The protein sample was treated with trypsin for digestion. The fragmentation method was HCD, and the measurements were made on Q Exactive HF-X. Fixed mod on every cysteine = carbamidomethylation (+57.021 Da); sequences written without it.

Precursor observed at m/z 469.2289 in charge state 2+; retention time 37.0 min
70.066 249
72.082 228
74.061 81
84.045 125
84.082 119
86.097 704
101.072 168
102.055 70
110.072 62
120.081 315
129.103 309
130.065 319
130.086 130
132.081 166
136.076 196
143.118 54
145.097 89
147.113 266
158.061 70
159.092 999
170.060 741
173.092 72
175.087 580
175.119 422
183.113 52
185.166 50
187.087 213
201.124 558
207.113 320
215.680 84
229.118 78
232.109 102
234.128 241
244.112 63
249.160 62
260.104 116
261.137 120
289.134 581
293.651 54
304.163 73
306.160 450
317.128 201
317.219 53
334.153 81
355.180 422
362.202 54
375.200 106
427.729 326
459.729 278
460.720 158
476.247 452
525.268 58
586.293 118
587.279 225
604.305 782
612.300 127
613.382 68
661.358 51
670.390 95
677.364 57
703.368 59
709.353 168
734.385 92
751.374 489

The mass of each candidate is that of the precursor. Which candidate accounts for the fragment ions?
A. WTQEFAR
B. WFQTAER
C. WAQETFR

The answer is B. Ion types: b and y; matched: 2 for A, 7 for B and 2 for C.

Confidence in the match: secure, 99%
Fragment assignments: 74.061 -> immonium T; 84.045 -> immonium E-H2O; 101.072 -> immonium Q; 102.055 -> immonium E; 120.081 -> immonium F; 159.092 -> immonium W; 175.119 -> y1+; 293.651 -> y5-H2O++; 304.163 -> y2+; 306.160 -> a2+; 334.153 -> b2+; 375.200 -> y3+; 460.720 -> parent-NH3++; 476.247 -> y4+; 586.293 -> y5-H2O+; 587.279 -> y5-NH3+; 604.305 -> y5+; 751.374 -> y6+